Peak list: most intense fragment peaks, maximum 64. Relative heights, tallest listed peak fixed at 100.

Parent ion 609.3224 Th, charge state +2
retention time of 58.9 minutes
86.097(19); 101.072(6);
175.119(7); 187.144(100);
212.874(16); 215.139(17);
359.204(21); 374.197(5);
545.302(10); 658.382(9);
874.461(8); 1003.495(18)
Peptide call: TLETDLSVPSR 99%
Modified residues: none
Chemical formula: C51H88N14O20
Share of listed intensity explained: 88%
Cleavages seen: 6 of 10
Measured neutral mass: 1216.630 Da
Explained peaks: 187.144 a2; 359.204 y3; 86.097 imm(L/I); 1003.495 y9; 215.139 b2; 545.302 y5; 658.382 y6; 874.461 y8; 175.119 y1

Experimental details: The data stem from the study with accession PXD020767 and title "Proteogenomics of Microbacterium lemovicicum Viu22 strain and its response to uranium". Species of origin: Microbacterium sp. LEw-1055. Proteins separated by SDS-PAGE, bands sliced and digested with trypsin; peptides analysed by nanoLC-MS/MS on a Q Exactive HF with a 180-min gradient. Recorded for this sample: strain: Viu22. Digested with trypsin. The mass spectrometer used for acquisition was Q Exactive HF.